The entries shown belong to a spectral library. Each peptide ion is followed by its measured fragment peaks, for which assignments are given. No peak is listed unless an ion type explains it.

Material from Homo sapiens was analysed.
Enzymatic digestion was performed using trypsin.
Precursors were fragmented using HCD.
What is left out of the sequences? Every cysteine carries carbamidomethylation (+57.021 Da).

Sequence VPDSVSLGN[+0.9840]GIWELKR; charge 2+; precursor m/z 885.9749
<peak mz="1574.832" i="16"/> y14
<peak mz="1459.800" i="15"/> y13
<peak mz="1372.757" i="11"/> y12
<peak mz="1273.693" i="100"/> y11
<peak mz="1256.655" i="3"/> y11-NH3
<peak mz="1186.664" i="38"/> y10
<peak mz="1073.576" i="97"/> y9
<peak mz="1016.563" i="17"/> y8
<peak mz="901.528" i="59"/> y7
<peak mz="877.471" i="22"/> p-NH3^2
<peak mz="876.972" i="14"/> p-H2O^2
<peak mz="870.418" i="14"/> b9
<peak mz="836.439" i="62"/> y15^2
<peak mz="827.436" i="10"/> y15-H2O^2
<peak mz="787.912" i="3"/> y14^2
<peak mz="731.419" i="20"/> y5
<peak mz="730.405" i="18"/> y13^2
<peak mz="698.375" i="8"/> b7
<peak mz="686.884" i="3"/> y12^2
<peak mz="680.356" i="2"/> b7-H2O
<peak mz="670.378" i="7"/> a7
<peak mz="637.352" i="8"/> y11^2
<peak mz="599.303" i="4"/> int PDSVSL
<peak mz="585.287" i="9"/> b6
<peak mz="567.280" i="9"/> b6-H2O
<peak mz="545.341" i="9"/> y4
<peak mz="498.256" i="20"/> b5
<peak mz="486.221" i="10"/> int PDSVS
<peak mz="480.246" i="23"/> b5-H2O
<peak mz="470.263" i="22"/> a5
<peak mz="416.298" i="11"/> y3
<peak mz="399.188" i="31"/> b4
<peak mz="381.178" i="46"/> b4-H2O
<peak mz="371.195" i="13"/> a4
<peak mz="312.156" i="15"/> b3
<peak mz="303.215" i="8"/> y2
<peak mz="300.120" i="23"/> int PDS
<peak mz="294.146" i="2"/> b3-H2O
<peak mz="282.109" i="16"/> int PDS-H2O
<peak mz="213.087" i="21"/> int PD
<peak mz="197.129" i="10"/> b2
<peak mz="175.119" i="24"/> y1
<peak mz="169.134" i="10"/> a2
Probability: 99%

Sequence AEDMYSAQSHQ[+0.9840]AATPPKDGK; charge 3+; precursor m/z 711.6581
<peak mz="1014.536" i="2"/> y10 iso1
<peak mz="1013.525" i="2"/> y10
<peak mz="966.941" i="12"/> y18^2
<peak mz="884.489" i="3"/> y9
<peak mz="866.476" i="2"/> y9-H2O
<peak mz="843.918" i="10"/> y16^2
<peak mz="813.452" i="7"/> y8
<peak mz="762.381" i="8"/> y15^2
<peak mz="742.405" i="11"/> y7
<peak mz="718.865" i="3"/> y14^2
<peak mz="697.252" i="2"/> b6
<peak mz="641.364" i="70"/> y6
<peak mz="623.352" i="12"/> y6-H2O
<peak mz="610.219" i="11"/> b5
<peak mz="592.216" i="2"/> b5-H2O
<peak mz="582.226" i="7"/> a5
<peak mz="544.313" i="7"/> y5
<peak mz="447.155" i="10"/> b4
<peak mz="438.237" i="8"/> int PPKD
<peak mz="419.160" i="5"/> a4
<peak mz="410.139" i="4"/> int DMY
<peak mz="323.209" i="5"/> int PPK
<peak mz="319.163" i="8"/> y3
<peak mz="316.115" i="100"/> b3
<peak mz="298.104" i="3"/> b3-H2O
<peak mz="247.076" i="6"/> int DM
<peak mz="245.078" i="8"/> int ED
<peak mz="227.067" i="2"/> int ED-H2O
<peak mz="219.081" i="6"/> int DM-CO
<peak mz="204.135" i="30"/> y2
<peak mz="201.088" i="66"/> b2
<peak mz="186.124" i="6"/> y2-H2O
<peak mz="173.093" i="60"/> a2
<peak mz="136.076" i="8"/> imm(Y)
<peak mz="129.103" i="7"/> y1-H2O
Probability: 90%
Next best: AEDMYSAQ[+0.9840]SHQAATPPKDGK (5%)